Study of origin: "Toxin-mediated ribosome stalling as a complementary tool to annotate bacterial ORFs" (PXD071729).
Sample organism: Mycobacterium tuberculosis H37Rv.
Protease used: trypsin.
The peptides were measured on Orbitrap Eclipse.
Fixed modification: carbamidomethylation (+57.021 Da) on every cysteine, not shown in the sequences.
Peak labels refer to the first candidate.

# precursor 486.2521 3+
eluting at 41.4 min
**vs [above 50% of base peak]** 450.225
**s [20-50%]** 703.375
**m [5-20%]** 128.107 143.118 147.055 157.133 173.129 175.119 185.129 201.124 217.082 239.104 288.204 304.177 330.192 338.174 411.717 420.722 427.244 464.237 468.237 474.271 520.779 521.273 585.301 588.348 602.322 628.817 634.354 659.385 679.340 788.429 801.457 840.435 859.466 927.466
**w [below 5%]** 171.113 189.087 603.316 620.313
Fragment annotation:
y(1): 175.119
y(2): 288.204
y(4): 474.271
y(5): 602.322
y(6): 703.375
y(7): 840.435
y(7)++: 420.722
y(8): 927.466
y(8)++: 464.237
y(9)++: 520.779
y(10)++: 585.301
y(11)++: 628.817
y(12)++: 679.340
b(2): 201.124
y(7)-H2O++: 411.717
a(2): 173.129
Interpretation: VTSELSHTQGELR
Confidence: confident, 99%
Formula: C60H101N19O23; Calculated monoisotopic mass: 1455.7318 Da; Matched intensity: 36%; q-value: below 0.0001; Observed mass: 1455.734 Da; Stretches of unproven order: G10-E11
Another precursor seems to contribute: LAEASAAIAR (2+), giving b(2) 185.129, y(6) 588.348, y(7) 659.385, y(8) 788.429, y(9) 859.466